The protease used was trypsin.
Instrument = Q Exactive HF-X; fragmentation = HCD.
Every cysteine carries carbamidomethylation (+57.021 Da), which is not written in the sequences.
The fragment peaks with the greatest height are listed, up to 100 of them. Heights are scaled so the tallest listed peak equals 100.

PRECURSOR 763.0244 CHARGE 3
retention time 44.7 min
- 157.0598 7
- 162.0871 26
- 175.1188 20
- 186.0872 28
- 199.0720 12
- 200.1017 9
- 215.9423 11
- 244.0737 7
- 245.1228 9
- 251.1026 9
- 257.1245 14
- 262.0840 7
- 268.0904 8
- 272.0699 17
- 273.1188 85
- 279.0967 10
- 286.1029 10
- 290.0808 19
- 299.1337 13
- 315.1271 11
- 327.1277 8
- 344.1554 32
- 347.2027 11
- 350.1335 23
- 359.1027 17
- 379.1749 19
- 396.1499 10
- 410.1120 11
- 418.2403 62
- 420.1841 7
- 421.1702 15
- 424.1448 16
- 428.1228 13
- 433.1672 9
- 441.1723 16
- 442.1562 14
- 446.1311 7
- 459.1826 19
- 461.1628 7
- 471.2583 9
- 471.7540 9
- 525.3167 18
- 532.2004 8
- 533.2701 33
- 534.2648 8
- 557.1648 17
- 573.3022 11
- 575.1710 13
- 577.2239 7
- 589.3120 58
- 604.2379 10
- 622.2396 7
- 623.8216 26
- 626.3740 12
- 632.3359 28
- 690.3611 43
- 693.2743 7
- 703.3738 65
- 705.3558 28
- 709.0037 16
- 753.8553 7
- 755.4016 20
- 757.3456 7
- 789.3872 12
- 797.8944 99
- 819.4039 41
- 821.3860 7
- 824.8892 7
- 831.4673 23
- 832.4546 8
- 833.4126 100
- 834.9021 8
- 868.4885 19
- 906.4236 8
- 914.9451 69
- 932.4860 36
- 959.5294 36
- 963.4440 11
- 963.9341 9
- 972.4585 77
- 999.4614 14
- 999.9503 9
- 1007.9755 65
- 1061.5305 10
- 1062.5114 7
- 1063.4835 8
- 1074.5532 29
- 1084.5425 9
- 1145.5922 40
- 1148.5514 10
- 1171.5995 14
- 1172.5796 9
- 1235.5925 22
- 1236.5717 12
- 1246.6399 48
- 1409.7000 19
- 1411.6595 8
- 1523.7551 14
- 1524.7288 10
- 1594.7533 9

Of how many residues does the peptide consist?
Its length is 22 residues.

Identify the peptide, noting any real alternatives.
SGQADYAANYTADQKAVDAATR (firm, 99%)

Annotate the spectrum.
ion	m/z
y_1	175.1188
int(GQ)	186.0872
int(QA)	200.1017
a_3	245.1228
int(DY-CO)	251.1026
int(GQA)	257.1245
b_3	273.1188
int(DY)	279.0967
int(QAD)	315.1271
b_4-NH3	327.1277
b_4	344.1554
y_3	347.2027
int(ADY)	350.1335
y_4	418.2403
int(YAAN)	420.1841
int(ADYA)	421.1702
b_5-H2O	441.1723
b_5-NH3	442.1562
b_5	459.1826
y_9-H2O 2+	471.2583
y_9-NH3 2+	471.7540
y_5	533.2701
y_11 2+	573.3022
b_6-H2O	604.2379
y_12 2+	623.8216
y_6	632.3359
y_7	703.3738
y_13 2+	705.3558
y_14-NH3 2+	753.8553
p-NH3 3+	757.3456
y_15-NH3 2+	789.3872
y_15 2+	797.8944
y_8	831.4673
y_16 2+	833.4126
y_17-NH3 2+	906.4236
y_17 2+	914.9451
y_9	959.5294
y_18-H2O 2+	963.4440
y_18 2+	972.4585
y_19-NH3 2+	999.4614
y_19 2+	1007.9755
y_20-NH3 2+	1063.4835
y_10	1074.5532
y_11	1145.5922
y_12	1246.6399
y_13	1409.7000
y_14	1523.7551